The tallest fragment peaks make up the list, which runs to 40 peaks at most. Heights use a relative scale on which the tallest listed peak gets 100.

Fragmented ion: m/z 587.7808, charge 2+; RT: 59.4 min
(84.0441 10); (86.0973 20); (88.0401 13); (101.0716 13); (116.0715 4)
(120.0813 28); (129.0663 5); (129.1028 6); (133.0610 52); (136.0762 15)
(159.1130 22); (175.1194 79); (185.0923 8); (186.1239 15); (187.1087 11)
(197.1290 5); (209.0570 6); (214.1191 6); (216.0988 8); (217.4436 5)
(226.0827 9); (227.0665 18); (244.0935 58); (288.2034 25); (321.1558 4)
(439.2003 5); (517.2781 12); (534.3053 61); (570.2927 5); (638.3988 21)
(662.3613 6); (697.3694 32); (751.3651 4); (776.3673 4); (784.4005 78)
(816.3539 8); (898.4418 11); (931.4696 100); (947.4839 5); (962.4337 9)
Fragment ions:
84.0441,imm(Q-17)
88.0401,a1
101.0716,imm(Q)
120.0813,imm(F)
136.0762,imm(Y)
175.1194,y1
197.1290,internal-PV
216.0988,a2
226.0827,b2-18
227.0665,b2-17
244.0935,b2
321.1558,y2-17
517.2781,y4-17
534.3053,y4
697.3694,y5
784.4005,y6
931.4696,y7
Peptide call: DQFSYPVYR (99%)
PTMs: none | Precursor mass error: +1.3 ppm | Share of listed intensity explained: 67% | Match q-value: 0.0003 | Residues whose order the peaks leave open: D1-Q2, P6-Y8

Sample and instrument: The analysed material came from Homo sapiens. Sample conditions: extract: MHC class I immunoprecipitated peptides. Protease digestion: not performed. MS/MS acquired on orbitrap.